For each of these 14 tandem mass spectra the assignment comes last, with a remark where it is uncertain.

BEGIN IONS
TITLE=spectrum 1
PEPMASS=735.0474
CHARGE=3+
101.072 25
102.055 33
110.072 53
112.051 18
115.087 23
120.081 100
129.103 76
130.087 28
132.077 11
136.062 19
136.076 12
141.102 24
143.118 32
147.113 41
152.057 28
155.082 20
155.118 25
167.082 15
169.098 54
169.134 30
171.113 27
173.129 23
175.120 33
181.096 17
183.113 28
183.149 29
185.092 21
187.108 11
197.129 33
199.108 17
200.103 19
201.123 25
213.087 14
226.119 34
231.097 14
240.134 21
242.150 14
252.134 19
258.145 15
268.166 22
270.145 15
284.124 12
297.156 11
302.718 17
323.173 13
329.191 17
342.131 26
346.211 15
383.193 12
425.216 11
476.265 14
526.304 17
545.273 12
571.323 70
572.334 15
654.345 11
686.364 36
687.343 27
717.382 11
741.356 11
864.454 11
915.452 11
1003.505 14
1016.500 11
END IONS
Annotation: 147.113 = y1 +K | 346.211 = y3 +AQ | 571.323 = y5 +PQ | 915.452 = y8 +TQD | 1016.500 = y9 +T | 201.123 = b2 +LS | 129.103 = y1-H2O | 130.087 = y1-NH3 | 258.145 = y2-NH3 | 183.113 = b2-H2O | 545.273 = b6-H2O | 173.129 = a2 | 297.156 = PQA internal | 425.216 = PQAQ internal | 101.072 = Imm-Q | 120.081 = Imm-F
Possible sequences:
* LSAGSFLQAQLATTQDPQAQK: 0.90
PTMs: none | Chemical formula: C95H155N27O33 | Theoretical neutral mass: 2202.1281 Da | Mass error: -3.5 ppm | Taxon: Neurospora crassa | Stretches of unproven order: L1-S2, A3-A12, T14-D16, P17-Q18, A19-Q20

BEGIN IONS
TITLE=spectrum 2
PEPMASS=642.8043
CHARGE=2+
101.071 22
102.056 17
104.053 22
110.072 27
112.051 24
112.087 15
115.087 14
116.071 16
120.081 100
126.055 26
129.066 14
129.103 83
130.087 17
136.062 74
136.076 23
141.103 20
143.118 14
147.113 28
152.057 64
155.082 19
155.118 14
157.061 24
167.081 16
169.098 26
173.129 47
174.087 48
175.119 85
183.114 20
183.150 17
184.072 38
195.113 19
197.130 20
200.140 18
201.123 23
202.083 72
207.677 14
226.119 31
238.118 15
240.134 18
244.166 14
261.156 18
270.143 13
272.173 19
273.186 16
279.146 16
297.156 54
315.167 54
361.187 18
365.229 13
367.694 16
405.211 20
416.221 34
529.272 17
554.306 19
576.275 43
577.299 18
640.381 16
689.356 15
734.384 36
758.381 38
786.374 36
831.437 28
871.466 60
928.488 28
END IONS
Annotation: 147.113 = y1 +K | 261.156 = y2 +N | 405.211 = y4 +GS | 576.275 = y6 +GN | 689.356 = y7 +L | 202.083 = b2 +NS | 315.167 = b3 +I | 129.103 = y1-H2O | 130.087 = y1-NH3 | 758.381 = y8-H3PO4 | 871.466 = y9-H3PO4 | 184.072 = b2-H2O | 297.156 = b3-H2O | 174.087 = a2
Possible sequences:
* NSILS[Phospho]LGNGSNK as its M+1 isotope: 0.99
PTMs: phosphorylation on S5 | Chemical formula: C49H87N16O22P | Theoretical neutral mass: 1282.5918 Da | Taxon: Neurospora crassa | Stretches of unproven order: N1-S2, L4-S5, G7-N8, G9-S10

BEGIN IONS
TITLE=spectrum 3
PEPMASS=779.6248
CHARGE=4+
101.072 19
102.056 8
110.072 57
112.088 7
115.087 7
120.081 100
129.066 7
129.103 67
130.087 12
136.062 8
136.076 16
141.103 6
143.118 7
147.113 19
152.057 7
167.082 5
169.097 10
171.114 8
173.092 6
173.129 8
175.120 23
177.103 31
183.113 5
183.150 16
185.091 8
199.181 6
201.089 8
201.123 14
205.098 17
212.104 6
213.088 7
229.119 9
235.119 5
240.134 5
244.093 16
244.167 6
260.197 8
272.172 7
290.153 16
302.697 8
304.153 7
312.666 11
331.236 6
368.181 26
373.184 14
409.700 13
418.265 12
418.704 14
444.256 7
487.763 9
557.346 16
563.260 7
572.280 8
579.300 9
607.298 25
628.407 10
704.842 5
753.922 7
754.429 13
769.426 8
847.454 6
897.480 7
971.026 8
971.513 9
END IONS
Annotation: 147.113 = y1 +K | 260.197 = y2 +L | 331.236 = y3 +A | 418.265 = y4 +S | 628.407 = y6 +PI | 373.184 = b3 +SRE | 607.298 = b5 +PH | 304.153 = b5²⁺ | 368.181 = b6²⁺ +Q | 418.704 = b7²⁺ +T | 129.103 = y1-H2O | 130.087 = y1-NH3 | 201.123 = y4-NH3²⁺ | 409.700 = b7-H2O²⁺ | 563.260 = b10-H3PO4²⁺ | 579.300 = a5 | 129.066 = GA internal | 167.082 = SP-H2O internal | 177.103 = FG-CO internal | 185.091 = SP internal | 205.098 = FG internal | 235.119 = PH internal | 101.072 = Imm-Q | 102.056 = Imm-E | 110.072 = Imm-H | 112.088 = Imm-R-NH3 | 120.081 = Imm-F | 136.076 = Imm-Y
Possible sequences:
* SREPHQTYGS[Phospho]LSTFHGTGAFGTSPISALK as its M+1 isotope: 0.30
* SREPHQTYGSLSTFHGTGAFGTS[Phospho]PISALK as its M+1 isotope: 0.25
* SREPHQT[Phospho]YGSLSTFHGTGAFGTSPISALK as its M+1 isotope: 0.15
* SREPHQTYGSLSTFHGTGAFGT[Phospho]SPISALK as its M+1 isotope: 0.05
The fragments leave the site open.

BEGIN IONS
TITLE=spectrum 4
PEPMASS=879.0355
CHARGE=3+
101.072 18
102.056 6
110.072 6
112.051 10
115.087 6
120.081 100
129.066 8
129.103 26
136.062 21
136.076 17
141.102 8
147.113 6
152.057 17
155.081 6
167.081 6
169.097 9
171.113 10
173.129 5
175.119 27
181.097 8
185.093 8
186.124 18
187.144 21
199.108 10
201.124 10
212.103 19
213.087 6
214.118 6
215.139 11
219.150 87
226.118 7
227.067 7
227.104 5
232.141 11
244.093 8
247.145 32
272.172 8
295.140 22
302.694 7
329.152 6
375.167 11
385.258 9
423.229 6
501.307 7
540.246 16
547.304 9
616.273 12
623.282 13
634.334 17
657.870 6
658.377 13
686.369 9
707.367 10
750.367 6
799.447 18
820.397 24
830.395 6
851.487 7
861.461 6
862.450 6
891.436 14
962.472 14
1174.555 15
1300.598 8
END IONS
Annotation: 175.119 = y1 +R | 547.304 = y5 | 634.334 = y6 +S | 820.397 = y8 +GE | 891.436 = y9 +A | 962.472 = y10 +A | 1174.555 = y12 +PD | 247.145 = b2 +FV | 1300.598 = y14-H3PO4 | 219.150 = a2 | 244.093 = AGD internal | 102.056 = Imm-E | 120.081 = Imm-F
Possible sequences:
* FVAGDDNEDGSKGS[Phospho]PDAAGESGPFAR as its M+2 isotope: 0.85
PTMs: phosphorylation on S14 | Chemical formula: C106H158N31O46P | Theoretical neutral mass: 2632.0715 Da | Taxon: Neurospora crassa | Stretches of unproven order: F1-V2, A3-S14, P15-D16, G19-E20, G22-A25

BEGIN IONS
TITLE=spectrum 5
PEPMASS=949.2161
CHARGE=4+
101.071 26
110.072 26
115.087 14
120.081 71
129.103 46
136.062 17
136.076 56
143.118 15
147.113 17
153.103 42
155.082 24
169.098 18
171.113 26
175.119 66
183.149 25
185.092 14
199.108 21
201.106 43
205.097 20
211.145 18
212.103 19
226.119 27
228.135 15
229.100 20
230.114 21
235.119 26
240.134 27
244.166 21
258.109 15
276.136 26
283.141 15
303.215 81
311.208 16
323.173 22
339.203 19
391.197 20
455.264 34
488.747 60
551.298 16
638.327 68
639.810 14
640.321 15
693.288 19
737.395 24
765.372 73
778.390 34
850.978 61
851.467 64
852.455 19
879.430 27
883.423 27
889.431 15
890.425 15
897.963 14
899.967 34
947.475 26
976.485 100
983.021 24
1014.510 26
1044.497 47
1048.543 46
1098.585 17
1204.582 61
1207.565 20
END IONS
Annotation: 175.119 = y1 +R | 778.390 = y7 | 879.430 = y8 +T | 976.485 = y9 +P | 488.747 = y9²⁺ | 1204.582 = y11 +PM | 1098.585 = y21²⁺ | 205.097 = b2 +GF | 276.136 = b3 +A | 101.071 = Imm-Q | 120.081 = Imm-F
Possible sequences:
* GFAAS[Phospho]QSVQQQQQQRPVTASGPLLPMPTGSTNPFR as its M+2 isotope: 0.30
* GFAASQS[Phospho]VQQQQQQRPVTASGPLLPMPTGSTNPFR as its M+2 isotope: 0.25
The fragments leave the site open.

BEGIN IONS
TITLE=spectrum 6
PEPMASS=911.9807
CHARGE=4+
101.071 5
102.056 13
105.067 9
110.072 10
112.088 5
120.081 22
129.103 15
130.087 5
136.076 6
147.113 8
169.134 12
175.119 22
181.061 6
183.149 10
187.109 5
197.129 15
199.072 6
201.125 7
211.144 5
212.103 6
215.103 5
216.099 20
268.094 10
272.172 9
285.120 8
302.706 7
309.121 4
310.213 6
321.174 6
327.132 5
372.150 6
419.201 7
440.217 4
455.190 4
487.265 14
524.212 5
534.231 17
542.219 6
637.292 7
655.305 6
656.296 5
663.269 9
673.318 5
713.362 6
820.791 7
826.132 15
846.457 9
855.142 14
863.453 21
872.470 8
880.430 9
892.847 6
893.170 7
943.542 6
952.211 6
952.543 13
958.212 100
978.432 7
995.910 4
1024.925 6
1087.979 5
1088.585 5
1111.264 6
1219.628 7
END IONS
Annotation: 175.119 = y1 +R | 487.265 = y4 +TPN | 713.362 = y6 +PE | 872.470 = y16²⁺ | 826.132 = y23³⁺ | 216.099 = b2 +SQ | 1219.628 = y11-NH3 | 199.072 = b2-NH3 | 285.120 = b3-H2O | 372.150 = b4-H2O | 673.318 = b7-H2O | 101.071 = Imm-Q | 102.056 = Imm-E | 112.088 = Imm-R-NH3
Possible sequences:
* SQSSTSIPVLS[Phospho]PPLRPTAPPVTLPAQARPETPNR as its M+2 isotope: 0.30
* SQS[Phospho]STSIPVLSPPLRPTAPPVTLPAQARPETPNR as its M+2 isotope: 0.10
* SQSSTS[Phospho]IPVLSPPLRPTAPPVTLPAQARPETPNR as its M+2 isotope: 0.10
* SQSS[Phospho]TSIPVLSPPLRPTAPPVTLPAQARPETPNR as its M+2 isotope: 0.05
The fragments leave the site open.

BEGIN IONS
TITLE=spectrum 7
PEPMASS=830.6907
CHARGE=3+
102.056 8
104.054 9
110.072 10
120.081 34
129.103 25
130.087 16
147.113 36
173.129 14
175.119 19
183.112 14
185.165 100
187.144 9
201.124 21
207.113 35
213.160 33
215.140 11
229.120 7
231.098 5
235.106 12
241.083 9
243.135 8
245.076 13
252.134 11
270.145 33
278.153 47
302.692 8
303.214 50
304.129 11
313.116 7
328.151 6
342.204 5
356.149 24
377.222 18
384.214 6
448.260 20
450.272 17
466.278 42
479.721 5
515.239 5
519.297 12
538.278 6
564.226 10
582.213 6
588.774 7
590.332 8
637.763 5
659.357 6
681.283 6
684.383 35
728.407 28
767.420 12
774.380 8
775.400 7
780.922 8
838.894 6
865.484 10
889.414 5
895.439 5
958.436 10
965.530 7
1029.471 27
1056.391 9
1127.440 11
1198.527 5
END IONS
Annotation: 147.113 = y1 +K | 450.272 = y4 +FGV | 684.383 = y6 +PH | 213.160 = b2 +LV | 342.204 = b3 +E | 129.103 = y1-H2O | 130.087 = y1-NH3 | 767.420 = y7-H3PO4 | 384.214 = y7-H3PO4²⁺ | 965.530 = y9-H3PO4 | 838.894 = y15-H3PO4²⁺ | 185.165 = a2 | 538.278 = PHFGV internal | 102.056 = Imm-E | 110.072 = Imm-H | 120.081 = Imm-F
Possible sequences:
* LVEEDENDTITS[Phospho]PTT[Phospho]PHFGVK as its M+1 isotope: 0.70
* LVEEDENDTIT[Phospho]SPTT[Phospho]PHFGVK as its M+1 isotope: 0.10
The fragments leave the site open.
Taxon: Neurospora crassa

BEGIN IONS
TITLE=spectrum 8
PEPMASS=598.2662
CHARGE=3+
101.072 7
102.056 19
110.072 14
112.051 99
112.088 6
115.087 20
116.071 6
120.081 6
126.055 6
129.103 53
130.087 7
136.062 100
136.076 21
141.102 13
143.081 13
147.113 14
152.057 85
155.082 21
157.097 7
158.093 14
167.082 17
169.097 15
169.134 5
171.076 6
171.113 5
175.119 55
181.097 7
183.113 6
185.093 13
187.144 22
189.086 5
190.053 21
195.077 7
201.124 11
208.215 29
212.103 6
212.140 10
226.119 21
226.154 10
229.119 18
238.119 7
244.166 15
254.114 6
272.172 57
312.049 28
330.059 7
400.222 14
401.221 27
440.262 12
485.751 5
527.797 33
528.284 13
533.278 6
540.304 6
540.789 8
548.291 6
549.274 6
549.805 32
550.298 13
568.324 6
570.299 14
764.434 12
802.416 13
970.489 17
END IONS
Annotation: 147.113 = y1 +K | 244.166 = y2 +P | 533.278 = y5 +AM[Oxidation]A | 189.086 = b2 +TS | 129.103 = y1-H2O | 130.087 = y1-NH3 | 226.154 = y2-H2O | 171.076 = b2-H2O
Possible sequences:
* TSTSSTTAS[Phospho]AAAAAAM[Oxidation]APK as its M+1 isotope: 0.15
* TSTS[Phospho]STTASAAAAAAM[Oxidation]APK as its M+1 isotope: 0.10
* TSTSS[Phospho]TTASAAAAAAM[Oxidation]APK as its M+1 isotope: 0.10
* TSTSSTT[Phospho]ASAAAAAAM[Oxidation]APK as its M+1 isotope: 0.05
The fragments leave the site open.

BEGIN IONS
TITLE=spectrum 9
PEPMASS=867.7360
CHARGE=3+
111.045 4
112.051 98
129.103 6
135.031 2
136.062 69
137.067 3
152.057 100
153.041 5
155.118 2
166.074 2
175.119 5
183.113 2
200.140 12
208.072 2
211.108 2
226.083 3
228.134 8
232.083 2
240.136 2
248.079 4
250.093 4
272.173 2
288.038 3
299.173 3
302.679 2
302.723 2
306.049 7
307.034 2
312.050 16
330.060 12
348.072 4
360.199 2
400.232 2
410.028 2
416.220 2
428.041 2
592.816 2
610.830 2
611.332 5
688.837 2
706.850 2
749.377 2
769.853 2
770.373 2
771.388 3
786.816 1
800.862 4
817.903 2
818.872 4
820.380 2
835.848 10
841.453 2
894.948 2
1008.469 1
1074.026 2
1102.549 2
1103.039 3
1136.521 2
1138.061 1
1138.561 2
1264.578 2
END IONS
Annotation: 175.119 = y1 +R | 400.232 = y3 +PQ | 611.332 = y5 +PN | 228.134 = b2 +NL | 299.173 = b3 +A | 894.948 = y15-H2O²⁺ | 1074.026 = y19-H3PO4²⁺ | 1102.549 = y20-H3PO4²⁺ | 1138.061 = y21-H3PO4²⁺ | 211.108 = b2-NH3 | 200.140 = a2 | 1138.561 = y21-H3PO4²⁺ 13C
Possible sequences:
* NLAGPS[Phospho]SSSQQQQQQPRSPNPQR as its M+1 isotope: 0.85
PTMs: phosphorylation on S6 | Chemical formula: C101H167N38O41P | Theoretical neutral mass: 2599.1889 Da | Stretches of unproven order: N1-L2, G4-S18, P19-N20, P21-Q22

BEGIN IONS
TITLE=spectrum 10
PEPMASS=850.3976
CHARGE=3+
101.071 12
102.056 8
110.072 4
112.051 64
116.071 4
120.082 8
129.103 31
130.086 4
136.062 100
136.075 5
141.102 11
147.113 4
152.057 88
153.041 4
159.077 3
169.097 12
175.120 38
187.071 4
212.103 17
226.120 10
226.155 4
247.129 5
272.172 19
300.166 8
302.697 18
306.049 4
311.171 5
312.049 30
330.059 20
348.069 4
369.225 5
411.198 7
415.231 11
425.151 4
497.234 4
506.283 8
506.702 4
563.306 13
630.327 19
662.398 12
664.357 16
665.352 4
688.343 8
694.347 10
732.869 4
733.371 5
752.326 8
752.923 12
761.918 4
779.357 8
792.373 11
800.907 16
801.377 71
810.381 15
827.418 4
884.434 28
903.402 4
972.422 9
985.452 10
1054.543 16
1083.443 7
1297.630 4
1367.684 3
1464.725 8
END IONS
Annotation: 175.120 = y1 +R | 506.283 = y4 +PPH | 563.306 = y5 +G | 664.357 = y6 +T | 827.418 = y7 +Y | 884.434 = y8 +G | 1054.543 = y10 +GI | 1367.684 = y14 | 1464.725 = y15 +P | 732.869 = y15²⁺ | 425.151 = b3 +S[Phospho]RT | 506.702 = b9²⁺ | 1083.443 = b10 +A | 810.381 = y7-NH3 | 985.452 = b10-H3PO4 | 226.120 = GAP internal | 411.198 = PAGGQ internal | 101.071 = Imm-Q | 110.072 = Imm-H | 136.075 = Imm-Y | 733.371 = y15²⁺ 13C
Possible sequences:
* S[Phospho]RTPM[Oxidation]TGQGAPAGGQGIGYTGPPHR as its M+2 isotope: 0.50
* SRT[Phospho]PM[Oxidation]TGQGAPAGGQGIGYTGPPHR as its M+2 isotope: 0.35
The fragments leave the site open.
Taxon: Neurospora crassa

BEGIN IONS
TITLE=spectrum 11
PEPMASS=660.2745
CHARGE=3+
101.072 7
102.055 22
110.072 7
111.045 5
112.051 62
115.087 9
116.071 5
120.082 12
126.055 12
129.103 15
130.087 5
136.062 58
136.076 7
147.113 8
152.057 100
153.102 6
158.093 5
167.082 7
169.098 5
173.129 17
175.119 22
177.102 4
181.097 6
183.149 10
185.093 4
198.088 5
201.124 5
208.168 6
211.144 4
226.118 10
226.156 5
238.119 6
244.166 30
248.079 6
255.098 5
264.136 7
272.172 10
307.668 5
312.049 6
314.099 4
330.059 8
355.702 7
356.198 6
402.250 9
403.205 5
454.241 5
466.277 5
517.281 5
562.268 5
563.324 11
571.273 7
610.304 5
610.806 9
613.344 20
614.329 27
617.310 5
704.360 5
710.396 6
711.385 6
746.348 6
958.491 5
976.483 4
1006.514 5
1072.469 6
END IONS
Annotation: 175.119 = y1 +R | 403.205 = y4 +GNG | 613.344 = y6 +PL | 710.396 = y7 +P | 355.702 = y7²⁺ | 158.093 = y1-NH3 | 454.241 = b4-H3PO4 | 617.310 = b5-H3PO4 | 746.348 = b6-H3PO4 | 102.055 = Imm-E | 136.076 = Imm-Y
Possible sequences:
* S[Phospho]RVEYEEGGT[Phospho]PPLGNGR as its M+1 isotope: 0.80

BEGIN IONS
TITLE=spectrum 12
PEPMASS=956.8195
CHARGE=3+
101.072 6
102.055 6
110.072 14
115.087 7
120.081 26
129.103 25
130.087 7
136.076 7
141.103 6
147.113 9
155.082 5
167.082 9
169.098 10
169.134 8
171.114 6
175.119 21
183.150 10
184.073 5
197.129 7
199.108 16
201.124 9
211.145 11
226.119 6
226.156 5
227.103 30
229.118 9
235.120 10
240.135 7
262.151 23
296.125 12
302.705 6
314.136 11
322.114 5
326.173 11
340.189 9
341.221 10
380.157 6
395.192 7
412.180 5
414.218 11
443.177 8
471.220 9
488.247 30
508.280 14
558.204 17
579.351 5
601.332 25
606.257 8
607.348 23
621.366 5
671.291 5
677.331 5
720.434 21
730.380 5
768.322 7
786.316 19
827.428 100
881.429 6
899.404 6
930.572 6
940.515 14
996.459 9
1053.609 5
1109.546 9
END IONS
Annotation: 175.119 = y1 +R | 262.151 = y2 +S | 488.247 = y4 +PE | 601.332 = y5 +L | 730.380 = y6 +E | 827.428 = y7 +P | 414.218 = y7²⁺ | 940.515 = y8 +L | 1053.609 = y9 +L | 380.157 = b3 +VIS[Phospho] | 606.257 = b5 +PE | 471.220 = y4-NH3 | 508.280 = b5-H3PO4 | 607.348 = b6-H3PO4 | 720.434 = b7-H3PO4 | 930.572 = b9-H3PO4 | 171.114 = PT-CO internal | 183.150 = LP-CO internal | 199.108 = PT internal | 201.124 = EV-CO internal | 211.145 = LP internal | 227.103 = PE internal | 229.118 = EV internal | 296.125 = PTD-H2O internal | 314.136 = PTD internal | 326.173 = PEV internal | 340.189 = LPE internal | 443.177 = PTDE internal | 558.204 = PTDED internal | 671.291 = PTDEDL internal | 102.055 = Imm-E
Possible sequences:
* VIS[Phospho]PEVLPLPTDEDLDLLPELPESR as its M+2 isotope: 0.99
PTMs: phosphorylation on S3 | Chemical formula: C125H205N28O46P | Theoretical neutral mass: 2865.4300 Da | Taxon: Neurospora crassa | Stretches of unproven order: V1-S3, P4-E5, V6-D16, P22-E23

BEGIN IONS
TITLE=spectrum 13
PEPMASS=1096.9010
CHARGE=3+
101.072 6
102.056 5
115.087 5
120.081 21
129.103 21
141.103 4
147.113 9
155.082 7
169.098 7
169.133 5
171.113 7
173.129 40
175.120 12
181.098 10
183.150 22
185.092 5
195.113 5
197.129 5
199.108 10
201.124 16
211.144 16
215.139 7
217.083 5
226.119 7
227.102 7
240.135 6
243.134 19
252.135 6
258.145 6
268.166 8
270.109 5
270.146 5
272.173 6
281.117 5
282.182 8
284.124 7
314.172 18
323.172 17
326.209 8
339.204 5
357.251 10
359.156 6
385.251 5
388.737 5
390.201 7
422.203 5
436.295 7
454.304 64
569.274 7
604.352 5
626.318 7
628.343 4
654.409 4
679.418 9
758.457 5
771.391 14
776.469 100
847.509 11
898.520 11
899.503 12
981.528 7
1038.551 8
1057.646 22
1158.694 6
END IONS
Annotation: 147.113 = y1 +K | 357.251 = y3 +PL | 454.304 = y4 +P | 679.418 = y6 +PQ | 776.469 = y7 +P | 388.737 = y7²⁺ | 847.509 = y8 +A | 1057.646 = y10 +PL | 1158.694 = y11 +T | 243.134 = b2 +LE | 314.172 = b3 +A | 771.391 = b7 | 981.528 = b9 +PL | 1038.551 = b10 +G | 129.103 = y1-H2O | 436.295 = y4-H2O | 215.139 = a2 | 141.103 = AP-CO internal | 155.082 = GP internal | 169.098 = AP internal | 171.113 = AV internal | 181.098 = PT-H2O internal | 183.150 = PL-CO internal | 195.113 = PP internal | 199.108 = PT internal | 211.144 = PL internal | 217.083 = TD internal | 226.119 = PQ internal | 252.135 = PTA-H2O internal | 268.166 = PLG internal | 270.146 = PTA internal | 282.182 = PLA internal | 323.172 = PPQ internal | 339.204 = PLGA internal | 359.156 = KDD internal | 604.352 = PLAPPQ internal | 101.072 = Imm-Q | 102.056 = Imm-E
Possible sequences:
* LEAVKDDPLGPLGAST[Phospho]PTATDTPLAPPQPPLK as its M+1 isotope: 0.40
* LEAVKDDPLGPLGASTPTAT[Phospho]DTPLAPPQPPLK as its M+1 isotope: 0.15
* LEAVKDDPLGPLGAS[Phospho]TPTATDTPLAPPQPPLK as its M+1 isotope: 0.15
* LEAVKDDPLGPLGASTPT[Phospho]ATDTPLAPPQPPLK as its M+1 isotope: 0.10
The fragments leave the site open.
Taxon: Neurospora crassa

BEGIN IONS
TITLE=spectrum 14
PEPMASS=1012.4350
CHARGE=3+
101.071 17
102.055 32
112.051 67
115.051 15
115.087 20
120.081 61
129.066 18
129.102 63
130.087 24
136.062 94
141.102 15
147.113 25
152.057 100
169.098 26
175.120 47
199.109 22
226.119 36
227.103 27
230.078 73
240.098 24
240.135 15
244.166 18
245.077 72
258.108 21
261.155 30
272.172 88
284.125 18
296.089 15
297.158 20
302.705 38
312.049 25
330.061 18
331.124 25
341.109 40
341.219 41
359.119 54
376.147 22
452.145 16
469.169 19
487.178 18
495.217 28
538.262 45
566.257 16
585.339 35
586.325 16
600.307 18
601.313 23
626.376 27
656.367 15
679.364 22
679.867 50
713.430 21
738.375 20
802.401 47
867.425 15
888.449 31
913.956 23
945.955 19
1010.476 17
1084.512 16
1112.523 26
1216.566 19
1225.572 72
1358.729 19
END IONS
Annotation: 175.120 = y1 +R | 272.172 = y2 +P | 626.376 = y5 +PTR | 115.051 = b2 +GG | 230.078 = b3 +D | 359.119 = b4 +E | 487.178 = b5 +Q | 802.401 = y16-H3PO4²⁺ | 888.449 = y18-H3PO4²⁺ | 945.955 = y19-H3PO4²⁺ | 1010.476 = y20-H3PO4²⁺ | 1112.523 = y22-H3PO4²⁺ | 1225.572 = y24-H3PO4²⁺ | 341.109 = b4-H2O | 469.169 = b5-H2O | 331.124 = a4 | 284.125 = PEG internal | 101.071 = Imm-Q | 102.055 = Imm-E | 120.081 = Imm-F
Possible sequences:
* GGDEQPEGFEDATPTTSGPSSGHS[Phospho]PTRPR as its M+1 isotope: 0.40
* GGDEQPEGFEDATPTTSGPSS[Phospho]GHSPTRPR as its M+1 isotope: 0.10
* GGDEQPEGFEDATPTTS[Phospho]GPSSGHSPTRPR as its M+1 isotope: 0.10
* GGDEQPEGFEDATPTTSGPS[Phospho]SGHSPTRPR as its M+1 isotope: 0.10
The fragments leave the site open.

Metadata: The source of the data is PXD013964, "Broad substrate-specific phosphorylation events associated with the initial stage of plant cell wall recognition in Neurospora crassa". The sample was obtained from Neurospora crassa. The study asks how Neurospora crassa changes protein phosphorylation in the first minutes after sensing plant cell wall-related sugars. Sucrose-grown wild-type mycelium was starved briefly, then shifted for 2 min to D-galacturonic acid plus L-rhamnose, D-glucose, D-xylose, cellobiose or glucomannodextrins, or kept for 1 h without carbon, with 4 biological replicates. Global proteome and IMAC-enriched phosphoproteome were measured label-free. The protein sample was treated with trypsin for digestion. MS used: Q Exactive.